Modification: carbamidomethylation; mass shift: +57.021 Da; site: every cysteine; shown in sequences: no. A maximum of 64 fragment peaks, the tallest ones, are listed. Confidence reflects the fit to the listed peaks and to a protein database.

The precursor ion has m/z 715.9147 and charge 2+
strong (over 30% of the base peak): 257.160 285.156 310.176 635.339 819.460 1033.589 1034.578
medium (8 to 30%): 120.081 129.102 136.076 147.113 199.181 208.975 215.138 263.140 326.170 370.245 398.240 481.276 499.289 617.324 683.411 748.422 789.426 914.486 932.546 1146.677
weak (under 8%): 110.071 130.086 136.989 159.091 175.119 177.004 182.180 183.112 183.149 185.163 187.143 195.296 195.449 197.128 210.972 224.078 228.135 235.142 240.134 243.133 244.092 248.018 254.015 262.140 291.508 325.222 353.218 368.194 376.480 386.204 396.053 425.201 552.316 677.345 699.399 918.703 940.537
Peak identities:
147.113,y1 +K
310.176,y2 +Y
425.201,y3 +D
635.339,y5 +PL
748.422,y6 +L
819.460,y7 +A
932.546,y8 +L
1033.589,y9 +T
1146.677,y10 +I
285.156,b4
398.240,b5 +I
499.289,b6 +T
683.411,b8 +LA
129.102,y1-H2O
130.086,y1-NH3
617.324,y5-H2O
481.276,b6-H2O
257.160,a4
370.245,a5
187.143,internal IT-CO
197.128,internal IT-H2O
215.138,internal IT
228.135,internal GGL
326.170,internal PLD
136.076,immonium Y
Possible peptides:
1. GGGLITLALPLDYK - 0.99
Backbone bonds with an ion: 9 of 13; Protein match: Cadherin EGF LAG seven-pass G-type receptor 1 (CELSR1, Q9NYQ6); Organism: Homo sapiens; Residues whose order the peaks leave open: G1-L4, P10-L11

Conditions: This sample is of Homo sapiens origin. Enzyme: trypsin. The method of fragmentation was HCD.